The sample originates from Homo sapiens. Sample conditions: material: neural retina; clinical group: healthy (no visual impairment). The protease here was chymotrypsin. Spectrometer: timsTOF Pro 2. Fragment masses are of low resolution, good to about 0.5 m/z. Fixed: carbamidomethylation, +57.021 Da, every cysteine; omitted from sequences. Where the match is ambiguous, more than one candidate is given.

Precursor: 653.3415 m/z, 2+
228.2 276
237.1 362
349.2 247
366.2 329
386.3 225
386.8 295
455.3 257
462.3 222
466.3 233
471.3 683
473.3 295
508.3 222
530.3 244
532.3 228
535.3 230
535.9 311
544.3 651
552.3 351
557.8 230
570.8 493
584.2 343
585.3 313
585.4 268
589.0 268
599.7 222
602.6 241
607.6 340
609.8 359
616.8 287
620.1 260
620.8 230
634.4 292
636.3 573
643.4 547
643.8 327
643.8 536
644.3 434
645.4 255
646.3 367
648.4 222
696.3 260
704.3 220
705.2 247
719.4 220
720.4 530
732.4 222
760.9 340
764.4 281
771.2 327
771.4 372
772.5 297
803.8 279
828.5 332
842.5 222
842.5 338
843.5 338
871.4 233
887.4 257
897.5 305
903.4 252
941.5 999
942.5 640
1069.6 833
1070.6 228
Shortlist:
  GTSKVAVQAVQAM(+15.99) (prob. 0.99)
PTMs: oxidation on M13
Molecular formula: C54H96N16O19S
Precursor error: -5.7 ppm
Share of listed intensity explained: 34%
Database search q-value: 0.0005
Protein: Guanylate kinase (GUK1, Q16774)
Position in protein: 82-94
Organism: Homo sapiens
Observed mass: 1304.668 Da
Termini: one end was not made by the enzyme
Stretches of unproven order: G1-V5
Annotation: y2 +AM(+15.99) (237.1), y5 +AVQ (535.3), b5 (473.3), b6 +A (544.3), b7 +V (643.4), b8 +Q (771.4), b8++ (386.3), b9 +A (842.5), b10 +V (941.5), b10++ (471.3), b11 +Q (1069.6), b12++ +A (570.8), b3-H2O (228.2), b5-H2O (455.3), b10 M+1 (942.5), b11 M+1 (1070.6)